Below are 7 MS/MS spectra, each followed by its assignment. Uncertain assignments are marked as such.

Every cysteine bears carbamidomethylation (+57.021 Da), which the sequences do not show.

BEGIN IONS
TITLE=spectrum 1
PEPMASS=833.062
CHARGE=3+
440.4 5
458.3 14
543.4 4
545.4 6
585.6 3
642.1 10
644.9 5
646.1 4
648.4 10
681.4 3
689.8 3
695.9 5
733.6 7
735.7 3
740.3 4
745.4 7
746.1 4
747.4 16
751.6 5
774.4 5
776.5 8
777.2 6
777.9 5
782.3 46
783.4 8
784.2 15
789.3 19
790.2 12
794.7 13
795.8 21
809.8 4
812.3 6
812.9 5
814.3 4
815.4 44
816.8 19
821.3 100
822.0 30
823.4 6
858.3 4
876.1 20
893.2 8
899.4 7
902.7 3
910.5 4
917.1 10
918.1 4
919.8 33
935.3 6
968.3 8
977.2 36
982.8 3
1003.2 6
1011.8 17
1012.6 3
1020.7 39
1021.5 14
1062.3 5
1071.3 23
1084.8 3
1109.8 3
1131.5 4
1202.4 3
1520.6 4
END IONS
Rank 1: (ac)-ADQTSDSTSPVAPLSVSS(ph)PTATKK
Probability correct: 80%
Other candidates: (ac)-ADQTSDSTSPVAPLSVSSPTAT(ph)KK, probability 5%; (ac)-ADQTSDSTSPVAPLSVSSPT(ph)ATKK, probability 5%
The peaks do not settle the modification site.
Marked peaks, taking the likeliest candidate: [(782.3, "y15^2"), (1020.7, "y20^2"), (977.2, "y19^2"), (919.8, "y18^2"), (1071.3, "y21^2"), (795.8, "y23^3"), (876.1, "y17^2"), (816.8, "y16-H2O^2 or y16-NH3^2"), (747.4, "b7"), (458.3, "b4"), (648.4, "y12^2"), (642.1, "b6-H2O or b13-NH3^2"), (968.3, "y19-H2O^2 or y19-NH3^2"), (776.5, "y16-H3PO4^2"), (899.4, "y8"), (935.3, "b9"), (812.3, "y7"), (545.4, "b5"), (543.4, "y10^2"), (1131.5, "b11"), (1202.4, "b12")]

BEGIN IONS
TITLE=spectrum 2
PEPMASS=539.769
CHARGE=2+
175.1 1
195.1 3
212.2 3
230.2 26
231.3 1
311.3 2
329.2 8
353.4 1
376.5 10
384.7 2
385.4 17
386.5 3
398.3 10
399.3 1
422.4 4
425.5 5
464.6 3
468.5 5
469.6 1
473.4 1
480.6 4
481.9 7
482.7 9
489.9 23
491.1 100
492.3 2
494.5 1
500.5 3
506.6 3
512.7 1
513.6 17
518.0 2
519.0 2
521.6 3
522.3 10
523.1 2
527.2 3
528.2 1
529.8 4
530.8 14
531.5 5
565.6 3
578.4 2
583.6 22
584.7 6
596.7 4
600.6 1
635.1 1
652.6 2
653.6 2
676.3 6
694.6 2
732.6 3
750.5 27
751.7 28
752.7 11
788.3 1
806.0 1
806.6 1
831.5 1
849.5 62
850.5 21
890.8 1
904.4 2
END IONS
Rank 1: TQVS(ph)PTPIR
Probability correct: 98%
Bonds covered: 5 of 8
Marked peaks: [(491.1, "p-H3PO4^2"), (849.5, "y7"), (751.7, "y7-H3PO4"), (750.5, "y6"), (230.2, "b2"), (583.6, "y5"), (850.5, "y7 13C"), (385.4, "y3"), (530.8, "p-H2O^2"), (752.7, "y7-H3PO4 13C"), (398.3, "b4-H3PO4"), (376.5, "y7-H3PO4^2"), (329.2, "b3"), (676.3, "b6-H2O"), (584.7, "y5 13C"), (468.5, "y4-H2O"), (425.5, "y7^2"), (212.2, "b2-H2O"), (386.5, "y3 13C"), (565.6, "y5-H2O"), (904.4, "b8"), (652.6, "y6-H3PO4"), (399.3, "b4-H3PO4 13C"), (806.6, "b8-H3PO4"), (469.6, "y4-H2O 13C")]

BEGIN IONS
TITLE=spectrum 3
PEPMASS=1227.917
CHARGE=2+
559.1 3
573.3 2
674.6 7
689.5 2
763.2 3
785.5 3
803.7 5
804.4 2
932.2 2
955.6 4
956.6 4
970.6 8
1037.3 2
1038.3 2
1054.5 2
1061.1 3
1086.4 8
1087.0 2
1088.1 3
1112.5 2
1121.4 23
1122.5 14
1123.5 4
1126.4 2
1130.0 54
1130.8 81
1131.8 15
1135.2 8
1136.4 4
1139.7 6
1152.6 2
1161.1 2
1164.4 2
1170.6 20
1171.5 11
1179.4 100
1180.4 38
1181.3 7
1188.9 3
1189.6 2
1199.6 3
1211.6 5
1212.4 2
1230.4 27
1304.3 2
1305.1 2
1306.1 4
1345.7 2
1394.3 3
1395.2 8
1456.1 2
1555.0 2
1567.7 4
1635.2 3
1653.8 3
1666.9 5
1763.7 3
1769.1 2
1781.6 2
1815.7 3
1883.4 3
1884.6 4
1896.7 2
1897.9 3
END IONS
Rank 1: unidentified

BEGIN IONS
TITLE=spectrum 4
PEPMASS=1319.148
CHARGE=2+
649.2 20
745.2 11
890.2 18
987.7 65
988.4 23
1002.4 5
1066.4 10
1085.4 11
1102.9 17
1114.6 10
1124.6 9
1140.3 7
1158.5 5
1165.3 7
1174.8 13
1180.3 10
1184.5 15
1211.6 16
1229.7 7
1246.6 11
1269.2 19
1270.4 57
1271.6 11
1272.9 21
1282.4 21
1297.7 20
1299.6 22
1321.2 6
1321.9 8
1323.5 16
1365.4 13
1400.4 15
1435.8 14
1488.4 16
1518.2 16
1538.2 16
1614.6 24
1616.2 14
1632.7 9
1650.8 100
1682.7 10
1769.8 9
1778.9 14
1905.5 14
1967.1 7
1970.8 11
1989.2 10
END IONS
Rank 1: unidentified

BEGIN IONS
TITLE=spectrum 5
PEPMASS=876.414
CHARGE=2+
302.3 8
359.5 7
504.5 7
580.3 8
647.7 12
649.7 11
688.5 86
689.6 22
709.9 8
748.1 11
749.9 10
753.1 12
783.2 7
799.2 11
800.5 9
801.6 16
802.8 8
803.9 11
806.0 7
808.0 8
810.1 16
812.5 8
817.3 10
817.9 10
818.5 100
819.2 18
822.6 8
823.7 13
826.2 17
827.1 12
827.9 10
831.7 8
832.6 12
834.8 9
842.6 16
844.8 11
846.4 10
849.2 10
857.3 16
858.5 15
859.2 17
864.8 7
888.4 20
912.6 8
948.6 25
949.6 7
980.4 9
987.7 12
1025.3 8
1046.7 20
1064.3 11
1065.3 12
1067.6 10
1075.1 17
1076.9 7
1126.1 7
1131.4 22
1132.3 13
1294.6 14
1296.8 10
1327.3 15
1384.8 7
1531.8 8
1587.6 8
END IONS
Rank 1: no peptide assigned

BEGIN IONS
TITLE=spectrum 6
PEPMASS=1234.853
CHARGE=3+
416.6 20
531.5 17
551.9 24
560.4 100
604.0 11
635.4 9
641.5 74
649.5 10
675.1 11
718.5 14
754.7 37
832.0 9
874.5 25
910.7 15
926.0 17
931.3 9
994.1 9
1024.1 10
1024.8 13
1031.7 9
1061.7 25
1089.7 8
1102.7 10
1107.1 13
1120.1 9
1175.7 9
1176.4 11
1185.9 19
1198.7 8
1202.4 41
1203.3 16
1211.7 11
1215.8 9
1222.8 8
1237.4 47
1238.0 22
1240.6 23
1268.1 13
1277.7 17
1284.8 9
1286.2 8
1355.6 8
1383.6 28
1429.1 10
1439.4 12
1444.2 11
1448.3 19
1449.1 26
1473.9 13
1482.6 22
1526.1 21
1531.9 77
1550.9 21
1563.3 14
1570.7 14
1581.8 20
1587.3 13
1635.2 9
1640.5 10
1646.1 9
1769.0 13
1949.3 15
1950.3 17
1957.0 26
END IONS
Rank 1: unassigned

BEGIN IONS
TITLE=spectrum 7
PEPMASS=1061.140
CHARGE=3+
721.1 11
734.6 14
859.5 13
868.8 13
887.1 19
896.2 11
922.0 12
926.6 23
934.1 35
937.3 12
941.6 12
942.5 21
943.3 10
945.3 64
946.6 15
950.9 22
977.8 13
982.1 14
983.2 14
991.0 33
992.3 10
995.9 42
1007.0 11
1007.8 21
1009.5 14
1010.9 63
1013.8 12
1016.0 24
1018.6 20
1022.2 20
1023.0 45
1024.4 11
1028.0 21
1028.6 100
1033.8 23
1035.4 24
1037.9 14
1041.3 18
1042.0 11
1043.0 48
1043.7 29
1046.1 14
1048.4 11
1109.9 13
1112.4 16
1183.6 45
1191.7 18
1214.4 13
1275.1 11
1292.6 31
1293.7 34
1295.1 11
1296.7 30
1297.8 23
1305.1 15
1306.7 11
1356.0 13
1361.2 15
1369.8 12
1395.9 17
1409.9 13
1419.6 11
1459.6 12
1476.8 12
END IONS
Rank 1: TQDVEM(ox)KDNNTPS(ph)Q(deam)SIISSSTSTMQNLK
Probability correct: 50%
Other candidates: TQDVEM(ox)KDNN(deam)TPS(ph)QSIISSSTSTMQNLK, probability 20%; TQDVEM(ox)KDN(deam)NTPS(ph)QSIISSSTSTMQNLK, probability 15%; TQDVEM(ox)KDN(deam)NTPSQS(ph)IISSSTSTMQNLK, probability 10%
The peaks do not settle the modification site.
Marked peaks, taking the likeliest candidate: [(1028.6, "p-H3PO4^3"), (945.3, "y17^2"), (1183.6, "y11"), (995.9, "y18^2"), (991.0, "b17-H2O^2"), (1292.6, "b11"), (1296.7, "y12"), (1043.7, "b18^2"), (1297.8, "y12 13C"), (950.9, "b17-H3PO4^2"), (887.1, "b15^2"), (1191.7, "b10"), (1305.1, "y23^2"), (1009.5, "y9"), (734.6, "y6"), (1109.9, "y20^2"), (1409.9, "y13"), (1369.8, "y24^2"), (1476.8, "y26^2"), (1275.1, "b23^2")]

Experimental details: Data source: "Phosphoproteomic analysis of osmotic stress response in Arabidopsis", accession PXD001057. The sample was prepared from Arabidopsis thaliana. Instrument for these spectra: LTQ Orbitrap. Fragment masses are of low resolution, good to about 0.5 m/z.